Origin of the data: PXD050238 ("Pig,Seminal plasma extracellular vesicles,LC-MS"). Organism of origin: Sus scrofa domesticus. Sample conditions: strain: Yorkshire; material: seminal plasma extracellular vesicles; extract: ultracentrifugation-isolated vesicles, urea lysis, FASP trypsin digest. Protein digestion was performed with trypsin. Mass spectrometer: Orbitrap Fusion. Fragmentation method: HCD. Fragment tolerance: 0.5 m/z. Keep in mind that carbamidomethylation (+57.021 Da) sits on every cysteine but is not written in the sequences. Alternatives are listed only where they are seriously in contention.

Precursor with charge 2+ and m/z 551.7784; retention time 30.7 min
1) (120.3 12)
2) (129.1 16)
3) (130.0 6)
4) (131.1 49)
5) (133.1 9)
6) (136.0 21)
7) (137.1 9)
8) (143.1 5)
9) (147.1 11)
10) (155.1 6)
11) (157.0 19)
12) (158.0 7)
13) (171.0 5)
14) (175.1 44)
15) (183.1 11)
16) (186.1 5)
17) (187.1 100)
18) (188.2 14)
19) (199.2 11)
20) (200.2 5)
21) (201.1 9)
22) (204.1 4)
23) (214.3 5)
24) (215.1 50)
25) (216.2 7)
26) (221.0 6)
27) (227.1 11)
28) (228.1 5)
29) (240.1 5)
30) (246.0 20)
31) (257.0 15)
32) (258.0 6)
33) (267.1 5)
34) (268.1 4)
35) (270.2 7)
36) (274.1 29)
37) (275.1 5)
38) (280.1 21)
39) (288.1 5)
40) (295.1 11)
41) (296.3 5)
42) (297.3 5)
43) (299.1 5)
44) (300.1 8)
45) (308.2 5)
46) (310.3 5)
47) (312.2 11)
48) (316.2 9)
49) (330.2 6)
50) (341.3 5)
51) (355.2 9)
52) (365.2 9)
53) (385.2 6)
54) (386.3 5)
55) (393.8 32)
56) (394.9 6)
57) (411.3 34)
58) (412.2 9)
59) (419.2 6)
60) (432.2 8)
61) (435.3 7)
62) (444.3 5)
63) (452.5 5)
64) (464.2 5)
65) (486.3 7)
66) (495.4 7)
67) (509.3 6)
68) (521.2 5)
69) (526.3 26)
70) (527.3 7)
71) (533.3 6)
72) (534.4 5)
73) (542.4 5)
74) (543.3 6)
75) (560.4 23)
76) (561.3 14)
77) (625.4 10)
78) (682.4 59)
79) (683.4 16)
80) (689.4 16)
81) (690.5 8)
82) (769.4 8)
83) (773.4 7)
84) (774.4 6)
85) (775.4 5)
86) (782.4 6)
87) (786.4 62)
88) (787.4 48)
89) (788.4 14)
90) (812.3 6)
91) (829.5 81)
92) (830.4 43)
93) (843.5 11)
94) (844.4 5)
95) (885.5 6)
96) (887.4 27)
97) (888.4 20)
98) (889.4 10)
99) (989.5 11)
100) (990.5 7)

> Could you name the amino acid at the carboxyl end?
R, arginine.

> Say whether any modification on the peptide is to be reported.
No, none.

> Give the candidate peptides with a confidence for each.
LCFGVDVHR
Probability: 99%

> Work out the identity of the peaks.
829.5 → y7
682.4 → y6
175.1 → y1
830.4 → y7 isotope
411.3 → y3
274.1 → b2
526.3 → y4
683.4 → y6 isotope
120.3 → Imm-F
989.5 → y8
312.2 → y2
625.4 → y5
412.2 → y3 isotope
527.3 → y4 isotope
773.4 → b7-H2O
990.5 → y8 isotope
509.3 → y4-NH3

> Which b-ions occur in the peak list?
b2.

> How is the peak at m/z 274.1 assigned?
The ion b2 accounts for m/z 274.1: the first 2 residues (LC), charge 1+.